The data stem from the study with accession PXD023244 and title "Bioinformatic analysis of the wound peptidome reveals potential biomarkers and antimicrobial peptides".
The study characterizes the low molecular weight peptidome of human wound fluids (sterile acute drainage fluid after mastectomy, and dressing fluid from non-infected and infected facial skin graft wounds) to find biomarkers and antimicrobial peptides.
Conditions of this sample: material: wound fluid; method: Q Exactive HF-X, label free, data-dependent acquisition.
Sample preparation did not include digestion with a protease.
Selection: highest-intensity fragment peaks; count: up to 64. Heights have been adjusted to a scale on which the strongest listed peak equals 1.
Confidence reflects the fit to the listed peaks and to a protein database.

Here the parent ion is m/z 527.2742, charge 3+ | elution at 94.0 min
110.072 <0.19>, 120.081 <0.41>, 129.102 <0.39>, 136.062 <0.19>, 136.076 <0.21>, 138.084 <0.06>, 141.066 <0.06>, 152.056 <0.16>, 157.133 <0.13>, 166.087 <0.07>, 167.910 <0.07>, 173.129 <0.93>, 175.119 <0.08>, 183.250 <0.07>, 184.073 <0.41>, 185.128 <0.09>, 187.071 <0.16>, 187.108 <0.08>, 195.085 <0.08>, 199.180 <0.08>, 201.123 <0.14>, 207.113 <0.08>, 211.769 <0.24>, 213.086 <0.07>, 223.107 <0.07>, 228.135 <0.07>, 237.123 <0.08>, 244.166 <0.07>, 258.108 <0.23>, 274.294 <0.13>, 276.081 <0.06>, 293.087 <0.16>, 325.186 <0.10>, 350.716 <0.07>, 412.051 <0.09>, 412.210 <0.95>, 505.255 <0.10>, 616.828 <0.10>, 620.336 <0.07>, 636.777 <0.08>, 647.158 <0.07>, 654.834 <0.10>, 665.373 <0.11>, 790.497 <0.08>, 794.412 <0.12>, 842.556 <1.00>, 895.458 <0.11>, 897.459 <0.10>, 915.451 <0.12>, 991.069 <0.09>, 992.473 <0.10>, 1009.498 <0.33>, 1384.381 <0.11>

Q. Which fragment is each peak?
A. F immonium (120.081) | a(2) (173.129) | y(1) (175.119) | b(2) (201.123) | a(3) (244.166) | int ADA (258.108) | y(8)++ (505.255) | y(11)++ (654.834) | y(5) (665.373) | y(6) (794.412) | y(7) (895.458) | b(9) (915.451) | y(8)-NH3 (992.473) | y(8) (1009.498)

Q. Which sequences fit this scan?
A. SLADAINTEFKNTR 99%

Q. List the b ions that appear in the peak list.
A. b2 and b9.

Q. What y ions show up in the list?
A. y1, y5, y6, y7, y8 and y11.